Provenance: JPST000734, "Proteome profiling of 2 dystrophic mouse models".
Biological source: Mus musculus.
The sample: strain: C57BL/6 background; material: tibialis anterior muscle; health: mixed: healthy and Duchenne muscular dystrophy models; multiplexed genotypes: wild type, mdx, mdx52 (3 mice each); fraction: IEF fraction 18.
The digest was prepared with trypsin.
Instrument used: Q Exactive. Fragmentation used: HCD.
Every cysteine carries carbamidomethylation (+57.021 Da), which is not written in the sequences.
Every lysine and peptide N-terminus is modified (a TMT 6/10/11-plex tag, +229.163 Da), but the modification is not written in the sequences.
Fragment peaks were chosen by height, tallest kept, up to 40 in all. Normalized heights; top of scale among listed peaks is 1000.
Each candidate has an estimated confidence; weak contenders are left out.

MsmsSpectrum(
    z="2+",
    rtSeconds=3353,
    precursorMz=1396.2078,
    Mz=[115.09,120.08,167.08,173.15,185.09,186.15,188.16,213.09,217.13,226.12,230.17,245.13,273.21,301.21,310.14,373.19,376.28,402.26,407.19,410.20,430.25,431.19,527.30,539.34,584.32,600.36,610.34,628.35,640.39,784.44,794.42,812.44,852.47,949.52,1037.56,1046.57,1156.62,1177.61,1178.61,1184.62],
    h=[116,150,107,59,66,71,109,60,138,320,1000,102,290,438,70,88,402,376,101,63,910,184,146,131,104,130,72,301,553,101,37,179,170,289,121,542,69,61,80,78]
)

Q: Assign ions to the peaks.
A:
376.28 y(1) +K
539.34 y(2) +Y
640.39 y(3) +T
852.47 y(5) +PD
949.52 y(6) +P
1046.57 y(7) +P
1177.61 y(8) +M
301.21 b(1) +A
430.25 b(2) +E
527.30 b(3) +P
628.35 b(4) +T
812.44 b(6) +PS
1037.56 b(8) +PQ
1184.62 b(9) +F
610.34 b(4)-H2O
794.42 b(6)-H2O
273.21 a(1)
402.26 a(2)
600.36 a(4)
784.44 a(6)
1156.62 a(9)
167.08 internal PS-H2O
185.09 internal PS
213.09 internal PD
217.13 internal FP-CO
226.12 internal PQ
245.13 internal FP
310.14 internal PPD
373.19 internal PQF
407.19 internal PPPD
410.20 internal PSPQ
431.19 internal PFAD
120.08 F immonium
230.17 whole tag
1178.61 y(8)+i

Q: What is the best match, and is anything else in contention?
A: AEPTPSPQFPFADMPPPDTYK, 0.99